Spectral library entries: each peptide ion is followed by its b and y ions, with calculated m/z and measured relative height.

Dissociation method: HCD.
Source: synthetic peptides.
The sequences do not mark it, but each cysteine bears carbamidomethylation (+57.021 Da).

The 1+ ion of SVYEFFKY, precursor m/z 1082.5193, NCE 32
187.108 | 250 (b2)
310.176 | 649 (y2)
350.171 | 649 (b3)
457.245 | 290 (y3)
479.214 | 999 (b4)
604.313 | 220 (y4)
626.282 | 220 (b5)
733.356 | 120 (y5)
773.350 | 60 (b6)
896.419 | 140 (y6)

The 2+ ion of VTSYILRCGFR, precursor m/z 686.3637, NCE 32
175.119 | 999 (y1)
201.123 | 534 (b2)
288.155 | 151 (b3)
322.187 | 70 (y2)
379.209 | 163 (y3)
404.716 | 81 (y6^2)
451.219 | 209 (b4)
461.258 | 93 (y7^2)
539.240 | 465 (y4)
542.790 | 151 (y8^2)
564.303 | 128 (b5)
586.306 | 325 (y9^2)
636.830 | 267 (y10^2)
695.341 | 81 (y5)
808.425 | 139 (y6)
833.488 | 209 (b7)
921.509 | 46 (y7)
993.519 | 81 (b8)
1050.540 | 139 (b9)
1171.604 | 70 (y9)
1197.609 | 465 (b10)

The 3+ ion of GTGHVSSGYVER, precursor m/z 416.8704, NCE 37
159.076 | 50 (b2)
175.119 | 949 (y1)
202.119 | 30 (y3^2)
283.650 | 10 (y4^2)
304.162 | 659 (y2)
353.157 | 140 (b4)
403.230 | 999 (y3)
452.225 | 100 (b5)
539.257 | 50 (b6)
566.293 | 200 (y4)
596.291 | 20 (y11^2)
623.315 | 200 (y5)
626.289 | 40 (b7)
683.311 | 70 (b8)
710.347 | 80 (y6)
797.379 | 170 (y7)
846.374 | 20 (b9)
896.447 | 110 (y8)

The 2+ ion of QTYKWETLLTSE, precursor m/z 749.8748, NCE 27
148.060 | 290 (y1)
230.114 | 110 (b2)
235.092 | 999 (y2)
336.140 | 639 (y3)
393.177 | 30 (b3)
449.224 | 190 (y4)
469.224 | 60 (b7^2)
521.272 | 20 (b4)
525.766 | 190 (b8^2)
562.308 | 60 (y5)
582.308 | 120 (b9^2)
632.832 | 130 (b10^2)
663.356 | 50 (y6)
707.351 | 40 (b5)
792.399 | 20 (y7)
836.394 | 110 (b6)
937.441 | 140 (b7)
978.478 | 20 (y8)
1050.526 | 410 (b8)
1163.609 | 440 (b9)
1264.657 | 140 (b10)
1269.636 | 80 (y10)
1370.684 | 20 (y11)

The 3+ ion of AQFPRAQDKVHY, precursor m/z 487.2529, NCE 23
182.081 | 20 (y1)
200.103 | 210 (b2)
319.140 | 30 (y2)
347.171 | 30 (b3)
557.294 | 320 (y9^2)
630.828 | 999 (y10^2)
639.839 | 30 (b11^2)
694.857 | 40 (y11^2)

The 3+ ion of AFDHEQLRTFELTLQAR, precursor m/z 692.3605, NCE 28
219.113 | 100 (b2)
499.246 | 100 (b8^2)
588.346 | 200 (y5)
617.849 | 200 (y10^2)
674.391 | 200 (y11^2)
687.826 | 300 (b11^2)
701.430 | 200 (y6)
738.420 | 500 (y12^2)
744.367 | 100 (b12^2)
794.891 | 100 (b13^2)
802.941 | 999 (y13^2)
830.473 | 100 (y7)
871.471 | 699 (y14^2)
928.984 | 999 (y15^2)

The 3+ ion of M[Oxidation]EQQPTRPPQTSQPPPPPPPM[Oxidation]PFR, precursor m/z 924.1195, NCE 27
277.085 | 20 (b2)
405.144 | 40 (b3)
429.221 | 50 (y7^2)
477.747 | 80 (y8^2)
526.273 | 340 (y9^2)
533.202 | 70 (b4)
574.800 | 230 (y10^2)
605.288 | 10 (b10^2)
623.326 | 999 (y11^2)
655.812 | 20 (b11^2)
699.328 | 30 (b12^2)
760.381 | 20 (y6)
763.357 | 100 (b13^2)
811.883 | 120 (b14^2)
857.434 | 50 (y7)
860.410 | 50 (b15^2)
887.404 | 110 (b7)
908.936 | 20 (b16^2)
942.477 | 50 (y17^2)
954.487 | 60 (y8)
1020.528 | 10 (y18^2)
1051.539 | 120 (y9)
1119.578 | 60 (y20^2)
1148.592 | 160 (y10)
1183.607 | 20 (y21^2)
1209.568 | 10 (b10)
1245.645 | 130 (y11)
1247.637 | 30 (y22^2)
1397.648 | 20 (b12)
1525.706 | 370 (b13)

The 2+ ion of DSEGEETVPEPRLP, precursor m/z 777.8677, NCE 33
116.071 | 20 (y1)
203.066 | 40 (b2)
332.109 | 30 (b3)
385.256 | 10 (y3)
389.130 | 30 (b4)
482.309 | 400 (y4)
518.173 | 50 (b5)
611.351 | 30 (y5)
647.216 | 30 (b6)
708.404 | 999 (y6)
748.263 | 30 (b7)
807.472 | 120 (y7)
847.332 | 10 (b8)
908.520 | 160 (y8)
1037.563 | 110 (y9)
1166.605 | 20 (y10)
1223.627 | 60 (y11)